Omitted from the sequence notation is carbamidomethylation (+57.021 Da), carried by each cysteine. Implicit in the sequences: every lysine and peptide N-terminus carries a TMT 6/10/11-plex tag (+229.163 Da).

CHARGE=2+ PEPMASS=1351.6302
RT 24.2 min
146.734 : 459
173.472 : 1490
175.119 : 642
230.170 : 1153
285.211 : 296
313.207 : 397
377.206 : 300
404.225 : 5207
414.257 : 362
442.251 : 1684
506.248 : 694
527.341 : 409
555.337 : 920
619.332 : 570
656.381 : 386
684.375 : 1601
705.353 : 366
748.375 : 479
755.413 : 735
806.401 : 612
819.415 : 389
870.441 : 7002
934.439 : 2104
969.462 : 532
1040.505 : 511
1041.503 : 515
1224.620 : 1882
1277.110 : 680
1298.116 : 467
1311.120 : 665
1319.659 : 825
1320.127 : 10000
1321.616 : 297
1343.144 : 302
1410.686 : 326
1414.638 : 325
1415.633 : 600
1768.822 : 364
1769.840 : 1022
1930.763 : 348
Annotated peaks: 175.119 is y1 +R; 404.225 is y4 +GAT; 705.353 is y7 +SVD; 806.401 is y8 +T; 969.462 is y9 +Y; 1040.505 is y10 +A; 1224.620 is y12 +AL; 1410.686 is y14 +AD; 1768.822 is y17 +PTC; 377.206 is b1 +M(+15.99); 506.248 is b2 +E; 619.332 is b3 +I; 748.375 is b4 +E; 819.415 is b5 +A; 934.439 is b6 +D; 442.251 is b2-CH4SO; 555.337 is b3-CH4SO; 684.375 is b4-CH4SO; 755.413 is b5-CH4SO; 870.441 is b6-CH4SO; 1414.638 is b11-CH4SO; 230.170 is whole tag; 1041.503 is y10 M+1
Peptide candidates:
* M(+15.99)EIEADPTCADALAYTSVDGATR - 99%
Modifications: oxidation on M1 | Chemical formula: C109[13C]4H181N28[15N]O43S2 | Precursor error: +1.6 ppm | Matched intensity: 60% | Bonds covered: 14 of 22 | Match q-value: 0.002 | Order not shown by the fragments: P7-C9, A10-D11, A12-L13, S17-D19, G20-T22

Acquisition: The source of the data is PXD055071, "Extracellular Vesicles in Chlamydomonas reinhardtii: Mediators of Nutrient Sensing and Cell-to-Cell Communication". Sample organism: Chlamydomonas reinhardtii. Recorded for this sample: material: extracellular vesicles from culture medium. Cleavage enzyme: trypsin. The peptide ions were fragmented by HCD; the mass spectrometer was Orbitrap Fusion.